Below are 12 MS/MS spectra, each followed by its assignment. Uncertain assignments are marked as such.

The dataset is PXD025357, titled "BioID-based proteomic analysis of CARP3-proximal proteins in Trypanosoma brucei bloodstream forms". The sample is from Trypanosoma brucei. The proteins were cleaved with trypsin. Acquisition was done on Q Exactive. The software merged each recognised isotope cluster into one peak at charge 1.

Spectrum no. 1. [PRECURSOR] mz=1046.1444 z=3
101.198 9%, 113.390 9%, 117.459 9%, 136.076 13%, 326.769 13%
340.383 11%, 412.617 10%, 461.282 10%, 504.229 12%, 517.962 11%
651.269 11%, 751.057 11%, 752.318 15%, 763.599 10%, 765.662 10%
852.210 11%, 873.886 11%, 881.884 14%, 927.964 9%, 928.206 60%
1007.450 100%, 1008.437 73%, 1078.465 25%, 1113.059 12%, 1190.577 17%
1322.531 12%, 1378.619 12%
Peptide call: LAGTHGPSPVASDPSPTGEGNEAPSATSMEER (low, 60%)
Assigned peaks:
y9 2+: 504.229
y5: 651.269
y6: 752.318
y17 2+: 881.884
y9: 1007.450
y10: 1078.465
b13: 1190.577

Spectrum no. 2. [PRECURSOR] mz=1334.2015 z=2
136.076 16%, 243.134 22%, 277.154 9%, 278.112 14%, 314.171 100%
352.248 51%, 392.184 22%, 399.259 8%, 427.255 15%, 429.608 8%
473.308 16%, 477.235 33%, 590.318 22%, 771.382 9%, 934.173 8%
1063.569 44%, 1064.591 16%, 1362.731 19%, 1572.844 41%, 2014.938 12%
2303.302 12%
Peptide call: IEAIYLDYNPIGEIGGEALYNVLK (fairly high, 90%)
Assigned peaks:
imm Y: 136.076
b2: 243.134
internal IY: 277.154
internal YN: 278.112
b3: 314.171
internal YLD: 392.184
a4: 399.259
b4: 427.255
y4: 473.308
internal EAIY: 477.235
b5: 590.318
y10: 1063.569
y13: 1362.731

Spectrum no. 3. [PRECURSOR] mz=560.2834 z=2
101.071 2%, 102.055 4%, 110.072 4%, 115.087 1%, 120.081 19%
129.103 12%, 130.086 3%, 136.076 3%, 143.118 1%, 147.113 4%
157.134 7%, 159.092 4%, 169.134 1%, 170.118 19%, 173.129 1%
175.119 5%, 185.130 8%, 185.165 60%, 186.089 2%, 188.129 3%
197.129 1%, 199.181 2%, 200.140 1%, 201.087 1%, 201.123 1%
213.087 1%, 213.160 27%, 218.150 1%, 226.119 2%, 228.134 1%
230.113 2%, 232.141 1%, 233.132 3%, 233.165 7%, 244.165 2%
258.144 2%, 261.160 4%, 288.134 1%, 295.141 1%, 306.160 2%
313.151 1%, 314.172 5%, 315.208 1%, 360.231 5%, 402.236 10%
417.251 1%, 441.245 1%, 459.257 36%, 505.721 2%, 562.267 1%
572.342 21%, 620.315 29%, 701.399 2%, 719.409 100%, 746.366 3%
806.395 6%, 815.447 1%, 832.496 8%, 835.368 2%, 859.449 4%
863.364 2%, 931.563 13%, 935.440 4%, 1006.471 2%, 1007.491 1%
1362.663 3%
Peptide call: LAEWPQYGR (fairly high, 90%)
Assigned peaks:
imm Q: 101.071
imm E: 102.055
imm Y: 136.076
a2: 157.134
imm W: 159.092
y1: 175.119
b2: 185.130
y2: 232.141
b3: 314.172
y5: 620.315
y6: 806.395
y7: 935.440
y8: 1006.471

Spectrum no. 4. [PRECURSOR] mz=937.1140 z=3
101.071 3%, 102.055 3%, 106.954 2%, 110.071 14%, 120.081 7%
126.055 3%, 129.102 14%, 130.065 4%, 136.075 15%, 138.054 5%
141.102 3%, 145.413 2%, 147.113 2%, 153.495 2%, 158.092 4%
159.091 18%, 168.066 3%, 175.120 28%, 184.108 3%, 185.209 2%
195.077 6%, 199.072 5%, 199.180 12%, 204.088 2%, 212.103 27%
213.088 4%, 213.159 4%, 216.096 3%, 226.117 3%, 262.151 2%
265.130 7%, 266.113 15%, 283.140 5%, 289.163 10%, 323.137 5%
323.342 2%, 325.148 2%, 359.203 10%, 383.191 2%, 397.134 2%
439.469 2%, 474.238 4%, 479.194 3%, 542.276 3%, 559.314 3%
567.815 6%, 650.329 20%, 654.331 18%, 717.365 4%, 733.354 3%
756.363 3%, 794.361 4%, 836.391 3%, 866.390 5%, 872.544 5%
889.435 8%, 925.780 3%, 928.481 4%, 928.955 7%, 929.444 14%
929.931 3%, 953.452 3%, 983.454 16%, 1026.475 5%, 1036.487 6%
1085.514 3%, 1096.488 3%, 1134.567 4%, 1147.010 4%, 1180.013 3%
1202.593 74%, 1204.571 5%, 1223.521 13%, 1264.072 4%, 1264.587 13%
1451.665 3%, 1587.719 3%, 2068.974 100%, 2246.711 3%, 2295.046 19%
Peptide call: NPAGSSGAVPDIGVHNLGDNATDGAYPSR (fairly high, 90%)
Assigned peaks:
imm H: 110.071
imm Y: 136.075
y1-NH3: 158.092
y1: 175.120
a2: 184.108
b2-NH3: 195.077
b2: 212.103
internal PD: 213.088
internal AGS: 216.096
internal PAG: 226.117
y2: 262.151
b3-H2O: 265.130
b3-NH3: 266.113
b3: 283.140
b4-NH3: 323.137
y3: 359.203
internal AVPD: 383.191
y6: 650.329
y15 2+: 794.361
y8: 866.390
y18 2+: 928.955
y20-NH3 2+: 1026.475
y12: 1223.521
y15: 1587.719
y20: 2068.974

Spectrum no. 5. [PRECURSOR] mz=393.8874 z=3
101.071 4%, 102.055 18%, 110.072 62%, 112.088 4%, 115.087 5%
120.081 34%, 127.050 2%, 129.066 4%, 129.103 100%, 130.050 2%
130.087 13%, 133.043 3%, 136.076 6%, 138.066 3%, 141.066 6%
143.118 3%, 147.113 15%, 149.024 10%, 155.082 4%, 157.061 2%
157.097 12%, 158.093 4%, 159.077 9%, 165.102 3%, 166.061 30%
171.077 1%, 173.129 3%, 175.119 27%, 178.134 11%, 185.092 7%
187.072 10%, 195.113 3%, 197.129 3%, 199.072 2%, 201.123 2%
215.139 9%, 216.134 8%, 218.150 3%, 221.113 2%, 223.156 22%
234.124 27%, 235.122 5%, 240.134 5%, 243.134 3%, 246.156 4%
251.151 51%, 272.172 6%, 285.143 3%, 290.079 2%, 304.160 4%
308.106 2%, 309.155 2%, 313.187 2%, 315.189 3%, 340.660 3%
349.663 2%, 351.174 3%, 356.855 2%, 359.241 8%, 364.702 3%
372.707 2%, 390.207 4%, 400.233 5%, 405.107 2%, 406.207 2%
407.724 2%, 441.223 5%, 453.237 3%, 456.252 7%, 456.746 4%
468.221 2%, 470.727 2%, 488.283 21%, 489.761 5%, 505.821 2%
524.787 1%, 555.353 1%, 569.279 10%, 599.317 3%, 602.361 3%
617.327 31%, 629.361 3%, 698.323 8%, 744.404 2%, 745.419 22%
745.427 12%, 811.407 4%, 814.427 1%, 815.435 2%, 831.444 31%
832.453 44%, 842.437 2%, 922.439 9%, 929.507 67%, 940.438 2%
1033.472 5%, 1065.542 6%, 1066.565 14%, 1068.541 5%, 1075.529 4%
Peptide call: LHPSKEELAR (high, 99%)
Assigned peaks:
imm E: 102.055
imm H: 110.072
imm R-NH3: 112.088
internal PS-CO: 157.097
y1-NH3: 158.093
y1: 175.119
internal PS: 185.092
internal EL-CO: 215.139
internal SK: 216.134
a2: 223.156
internal HP: 235.122
internal EL: 243.134
y2: 246.156
b2: 251.151
internal PSK: 313.187
y3: 359.241
y6-NH3 2+: 364.702
y7-H2O 2+: 407.724
y8-H2O 2+: 456.252
y8-NH3 2+: 456.746
y4: 488.283
y5-H2O: 599.317
y5: 617.327
y6: 745.419
y7: 832.453
y8: 929.507
y9: 1066.565

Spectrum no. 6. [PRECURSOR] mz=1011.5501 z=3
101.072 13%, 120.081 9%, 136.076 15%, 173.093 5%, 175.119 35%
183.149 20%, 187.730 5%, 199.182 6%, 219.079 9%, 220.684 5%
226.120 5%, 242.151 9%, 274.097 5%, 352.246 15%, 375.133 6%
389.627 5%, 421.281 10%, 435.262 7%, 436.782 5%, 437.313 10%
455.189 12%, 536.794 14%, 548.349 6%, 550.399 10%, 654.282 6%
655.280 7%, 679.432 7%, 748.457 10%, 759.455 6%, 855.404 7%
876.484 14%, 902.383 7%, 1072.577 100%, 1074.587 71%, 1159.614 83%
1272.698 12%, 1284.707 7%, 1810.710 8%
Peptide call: EPILLLSLVEPQNDAQLSPTDMQILVR (low, 60%)
Assigned peaks:
imm Q: 101.072
y1: 175.119
internal PQ: 226.120
internal QL: 242.151
internal DMQ: 375.133
b4-H2O: 435.262
internal PILL: 437.313
internal PQND: 455.189
y9 2+: 536.794
b5-H2O: 548.349
internal PILLL: 550.399
internal PQNDAQ: 654.282
b6: 679.432
b7-H2O: 748.457
y6: 759.455
y9: 1072.577
y10: 1159.614
y11: 1272.698

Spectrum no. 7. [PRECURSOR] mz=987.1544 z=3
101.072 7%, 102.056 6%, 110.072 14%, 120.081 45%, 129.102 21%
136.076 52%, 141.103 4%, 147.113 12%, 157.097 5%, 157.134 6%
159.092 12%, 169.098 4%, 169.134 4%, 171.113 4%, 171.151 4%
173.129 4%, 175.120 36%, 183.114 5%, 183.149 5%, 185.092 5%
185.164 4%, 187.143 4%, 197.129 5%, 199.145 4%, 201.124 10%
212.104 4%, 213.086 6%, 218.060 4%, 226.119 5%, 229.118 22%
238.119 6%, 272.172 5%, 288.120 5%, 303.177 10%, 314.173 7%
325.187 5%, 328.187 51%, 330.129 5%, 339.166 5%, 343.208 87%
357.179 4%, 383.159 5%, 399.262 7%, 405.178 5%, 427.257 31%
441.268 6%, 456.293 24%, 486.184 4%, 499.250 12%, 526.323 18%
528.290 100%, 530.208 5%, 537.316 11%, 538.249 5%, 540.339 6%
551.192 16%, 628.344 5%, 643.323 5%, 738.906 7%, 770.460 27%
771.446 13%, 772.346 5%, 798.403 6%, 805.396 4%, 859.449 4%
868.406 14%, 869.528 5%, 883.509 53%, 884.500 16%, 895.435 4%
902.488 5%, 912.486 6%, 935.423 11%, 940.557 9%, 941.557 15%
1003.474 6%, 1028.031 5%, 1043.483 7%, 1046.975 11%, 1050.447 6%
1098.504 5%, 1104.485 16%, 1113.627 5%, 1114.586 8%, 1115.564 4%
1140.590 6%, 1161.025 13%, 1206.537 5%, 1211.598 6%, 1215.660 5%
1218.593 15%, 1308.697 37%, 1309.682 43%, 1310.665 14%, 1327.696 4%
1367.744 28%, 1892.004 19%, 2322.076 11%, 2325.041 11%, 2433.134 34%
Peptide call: LDVVVLLDSELDNAKEGVDYEDPQQR (high, 99%)
Assigned peaks:
imm Q: 101.072
imm E: 102.056
imm Y: 136.076
y1: 175.120
a2: 201.124
b2: 229.118
y2: 303.177
internal DVV: 314.173
b3: 328.187
a4: 399.262
b4: 427.257
internal VLLD: 441.268
b5: 526.323
y4: 528.290
y5: 643.323
y6: 772.346
y7: 935.423
y17 2+: 1003.474
y18 2+: 1046.975
y8: 1050.447
y19 2+: 1104.485
y20 2+: 1161.025
y10: 1206.537
b18-H2O: 1892.004

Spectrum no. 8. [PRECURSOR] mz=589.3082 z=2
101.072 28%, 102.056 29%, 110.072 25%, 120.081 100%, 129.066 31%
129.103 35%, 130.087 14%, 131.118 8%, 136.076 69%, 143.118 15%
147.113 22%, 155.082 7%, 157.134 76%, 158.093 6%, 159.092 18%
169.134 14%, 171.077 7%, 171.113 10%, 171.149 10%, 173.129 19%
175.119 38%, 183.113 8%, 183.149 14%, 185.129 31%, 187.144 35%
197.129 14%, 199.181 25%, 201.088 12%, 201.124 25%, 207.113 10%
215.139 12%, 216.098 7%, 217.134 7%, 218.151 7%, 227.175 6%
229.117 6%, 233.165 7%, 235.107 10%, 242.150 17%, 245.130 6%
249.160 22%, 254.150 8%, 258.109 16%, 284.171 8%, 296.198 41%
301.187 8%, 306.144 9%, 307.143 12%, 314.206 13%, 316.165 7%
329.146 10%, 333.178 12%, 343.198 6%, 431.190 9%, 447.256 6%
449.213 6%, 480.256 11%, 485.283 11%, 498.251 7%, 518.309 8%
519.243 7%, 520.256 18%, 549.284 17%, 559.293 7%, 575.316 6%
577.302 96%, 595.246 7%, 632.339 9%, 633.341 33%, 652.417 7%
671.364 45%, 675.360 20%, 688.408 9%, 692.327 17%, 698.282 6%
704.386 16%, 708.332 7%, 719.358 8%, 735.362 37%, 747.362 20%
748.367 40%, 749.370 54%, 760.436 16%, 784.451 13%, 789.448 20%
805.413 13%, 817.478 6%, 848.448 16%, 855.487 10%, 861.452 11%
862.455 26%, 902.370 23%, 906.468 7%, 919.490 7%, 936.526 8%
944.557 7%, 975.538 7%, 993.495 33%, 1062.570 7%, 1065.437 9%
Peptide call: ALSTLDPFADK (high, 99%)
Assigned peaks:
imm F: 120.081
y1-H2O: 129.103
y1-NH3: 130.087
y1: 147.113
a2: 157.134
b2: 185.129
b3-H2O: 254.150
internal PFA: 316.165
y3: 333.178
y5-H2O: 559.293
y5: 577.302
y6: 692.327
y7: 805.413
y8: 906.468
y9: 993.495

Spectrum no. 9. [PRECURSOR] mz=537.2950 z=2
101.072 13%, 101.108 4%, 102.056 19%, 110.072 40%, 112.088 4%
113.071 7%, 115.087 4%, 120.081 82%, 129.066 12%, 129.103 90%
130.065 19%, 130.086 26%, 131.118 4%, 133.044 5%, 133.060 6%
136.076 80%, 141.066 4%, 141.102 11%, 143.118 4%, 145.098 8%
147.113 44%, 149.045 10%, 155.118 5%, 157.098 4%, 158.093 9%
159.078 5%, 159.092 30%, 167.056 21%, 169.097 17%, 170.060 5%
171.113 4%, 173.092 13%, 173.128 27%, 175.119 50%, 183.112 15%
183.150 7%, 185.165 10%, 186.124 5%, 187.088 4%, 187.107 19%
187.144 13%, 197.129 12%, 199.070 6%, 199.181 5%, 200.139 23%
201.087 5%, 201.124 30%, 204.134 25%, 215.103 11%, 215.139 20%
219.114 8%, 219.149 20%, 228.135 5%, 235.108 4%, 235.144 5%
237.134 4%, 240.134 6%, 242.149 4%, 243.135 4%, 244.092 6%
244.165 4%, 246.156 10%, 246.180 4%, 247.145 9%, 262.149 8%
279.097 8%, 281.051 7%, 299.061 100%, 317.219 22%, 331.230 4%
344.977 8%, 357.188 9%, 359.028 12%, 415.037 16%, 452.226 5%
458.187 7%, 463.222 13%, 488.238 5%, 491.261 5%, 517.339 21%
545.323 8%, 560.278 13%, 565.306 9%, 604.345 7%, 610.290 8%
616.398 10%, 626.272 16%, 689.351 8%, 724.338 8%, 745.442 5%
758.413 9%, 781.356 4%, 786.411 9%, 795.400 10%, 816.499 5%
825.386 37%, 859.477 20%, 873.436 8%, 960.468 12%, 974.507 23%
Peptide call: VDNEVTVLGK (high, 99%)
Assigned peaks:
imm K: 101.108
imm E: 102.056
y1-H2O: 129.103
y1-NH3: 130.086
y1: 147.113
y2-H2O: 186.124
a2: 187.107
y2: 204.134
b2: 215.103
y3: 317.219
b4: 458.187
y5: 517.339
y6: 616.398
y7: 745.442
y8: 859.477
y9: 974.507

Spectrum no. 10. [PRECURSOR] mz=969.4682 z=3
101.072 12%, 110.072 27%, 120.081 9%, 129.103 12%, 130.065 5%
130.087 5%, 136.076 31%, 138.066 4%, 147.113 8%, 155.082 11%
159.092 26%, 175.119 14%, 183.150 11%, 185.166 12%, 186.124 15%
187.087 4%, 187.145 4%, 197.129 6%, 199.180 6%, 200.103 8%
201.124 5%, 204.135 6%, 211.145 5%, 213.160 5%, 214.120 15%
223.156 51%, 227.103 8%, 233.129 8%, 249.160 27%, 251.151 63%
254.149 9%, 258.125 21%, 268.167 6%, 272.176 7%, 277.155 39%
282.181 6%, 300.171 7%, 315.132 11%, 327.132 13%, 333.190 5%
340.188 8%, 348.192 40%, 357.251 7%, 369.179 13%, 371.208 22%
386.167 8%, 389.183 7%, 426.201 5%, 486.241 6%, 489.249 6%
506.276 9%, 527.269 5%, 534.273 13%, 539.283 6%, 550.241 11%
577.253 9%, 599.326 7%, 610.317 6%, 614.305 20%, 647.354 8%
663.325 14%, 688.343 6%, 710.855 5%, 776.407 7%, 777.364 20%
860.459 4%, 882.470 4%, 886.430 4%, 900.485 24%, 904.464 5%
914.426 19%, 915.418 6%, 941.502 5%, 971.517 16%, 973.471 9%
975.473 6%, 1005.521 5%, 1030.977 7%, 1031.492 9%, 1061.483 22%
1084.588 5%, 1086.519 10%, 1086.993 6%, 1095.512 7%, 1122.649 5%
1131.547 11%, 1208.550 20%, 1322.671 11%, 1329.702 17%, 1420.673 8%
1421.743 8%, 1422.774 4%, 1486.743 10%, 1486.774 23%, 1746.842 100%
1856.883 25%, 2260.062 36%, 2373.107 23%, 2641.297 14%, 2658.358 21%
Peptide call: YLAWLAQDAQPNDVLFFHYSGHGTR (high, 99%)
Assigned peaks:
imm Q: 101.072
imm H: 110.072
imm F: 120.081
imm Y: 136.076
imm W: 159.092
y1: 175.119
internal VL-CO: 185.166
internal AQ: 200.103
internal VL: 213.160
a2: 249.160
internal AW: 258.125
internal WL-CO: 272.176
b2: 277.155
internal WL: 300.171
internal AQD: 315.132
internal PND: 327.132
y3: 333.190
b3: 348.192
internal LAW: 371.208
internal AQDA: 386.167
y7 2+: 389.183
internal PNDV: 426.201
a4: 506.276
y5: 527.269
b4: 534.273
internal PNDVL: 539.283
y6: 614.305
b5: 647.354
y12 2+: 710.855
y7: 777.364
y8: 914.426
y17 2+: 973.471
y18 2+: 1030.977
y9: 1061.483
y10: 1208.550
y15: 1746.842
y16-H2O: 1856.883
y20: 2260.062
y21: 2373.107

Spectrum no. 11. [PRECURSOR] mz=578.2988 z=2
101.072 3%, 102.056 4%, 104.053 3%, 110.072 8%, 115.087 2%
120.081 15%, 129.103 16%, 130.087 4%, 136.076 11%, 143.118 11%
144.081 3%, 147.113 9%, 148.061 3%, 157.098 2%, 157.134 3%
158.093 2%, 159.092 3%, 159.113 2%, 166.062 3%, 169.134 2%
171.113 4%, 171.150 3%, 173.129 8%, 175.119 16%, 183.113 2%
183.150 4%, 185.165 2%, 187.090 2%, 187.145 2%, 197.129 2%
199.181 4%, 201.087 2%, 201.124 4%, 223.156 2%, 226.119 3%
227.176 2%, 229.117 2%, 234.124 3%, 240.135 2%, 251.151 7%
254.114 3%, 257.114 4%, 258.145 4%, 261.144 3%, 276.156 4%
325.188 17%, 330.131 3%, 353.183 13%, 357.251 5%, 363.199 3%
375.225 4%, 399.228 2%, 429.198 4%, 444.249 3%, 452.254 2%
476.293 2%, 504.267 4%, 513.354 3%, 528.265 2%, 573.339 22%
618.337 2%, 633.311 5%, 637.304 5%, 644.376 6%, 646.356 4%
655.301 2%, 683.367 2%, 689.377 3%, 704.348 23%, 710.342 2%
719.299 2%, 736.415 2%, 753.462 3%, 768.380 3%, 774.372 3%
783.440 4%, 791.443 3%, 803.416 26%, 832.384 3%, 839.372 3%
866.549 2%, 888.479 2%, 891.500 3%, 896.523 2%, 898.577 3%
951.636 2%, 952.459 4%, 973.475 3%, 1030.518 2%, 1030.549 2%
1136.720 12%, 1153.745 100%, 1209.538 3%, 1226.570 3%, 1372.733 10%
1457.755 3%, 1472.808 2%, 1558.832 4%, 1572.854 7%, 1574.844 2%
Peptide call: (pyro)-QAAVVAEEVEK (high, 99%)
Assigned peaks:
imm Q: 101.072
imm E: 102.056
y1-H2O: 129.103
y1-NH3: 130.087
y1: 147.113
a3: 226.119
b3: 254.114
y2-H2O: 258.145
y2: 276.156
a4: 325.188
b4: 353.183
y3: 375.225
b5: 452.254
y4: 504.267
y5: 633.311
y6: 704.348
y7: 803.416

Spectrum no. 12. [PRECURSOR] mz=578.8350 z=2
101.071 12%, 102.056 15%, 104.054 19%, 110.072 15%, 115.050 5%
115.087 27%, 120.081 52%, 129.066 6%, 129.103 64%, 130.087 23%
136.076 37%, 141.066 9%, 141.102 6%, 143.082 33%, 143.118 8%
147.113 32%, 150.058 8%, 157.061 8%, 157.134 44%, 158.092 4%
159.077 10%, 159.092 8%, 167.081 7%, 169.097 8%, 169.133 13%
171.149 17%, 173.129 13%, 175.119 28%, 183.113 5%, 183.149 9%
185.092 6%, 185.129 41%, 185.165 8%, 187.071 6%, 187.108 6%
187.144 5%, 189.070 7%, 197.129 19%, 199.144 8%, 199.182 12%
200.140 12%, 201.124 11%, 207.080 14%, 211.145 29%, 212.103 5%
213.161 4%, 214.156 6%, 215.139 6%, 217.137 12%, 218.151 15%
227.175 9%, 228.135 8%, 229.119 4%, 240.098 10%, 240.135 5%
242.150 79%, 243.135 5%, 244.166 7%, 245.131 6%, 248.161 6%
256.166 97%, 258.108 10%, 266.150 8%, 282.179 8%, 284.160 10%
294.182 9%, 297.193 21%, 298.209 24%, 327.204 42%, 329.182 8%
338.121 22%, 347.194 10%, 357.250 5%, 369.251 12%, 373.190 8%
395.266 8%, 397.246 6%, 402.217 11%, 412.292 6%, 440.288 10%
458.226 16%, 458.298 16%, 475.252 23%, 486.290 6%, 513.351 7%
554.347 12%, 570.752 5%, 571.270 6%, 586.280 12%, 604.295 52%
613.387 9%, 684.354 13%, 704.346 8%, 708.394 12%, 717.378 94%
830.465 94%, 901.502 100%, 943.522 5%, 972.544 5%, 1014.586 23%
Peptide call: AALALLEQEAK (high, 99%)
Assigned peaks:
imm Q: 101.071
imm E: 102.056
a2: 115.087
y1-H2O: 129.103
y1-NH3: 130.087
b2: 143.082
y1: 147.113
internal AL-CO: 157.134
internal AL: 185.129
internal LL-CO: 199.182
y2-H2O: 200.140
y2-NH3: 201.124
internal LE-CO: 215.139
y2: 218.151
internal LL: 227.175
internal EQ-H2O: 240.098
internal LE: 243.135
b3: 256.166
internal EQ: 258.108
b4: 327.204
y3-H2O: 329.182
y3: 347.194
internal ALAL: 369.251
a5: 412.292
b5: 440.288
y4-NH3: 458.226
y4: 475.252
y5-H2O: 586.280
y5: 604.295
y6: 717.378
y7: 830.465
y8: 901.502
y9: 1014.586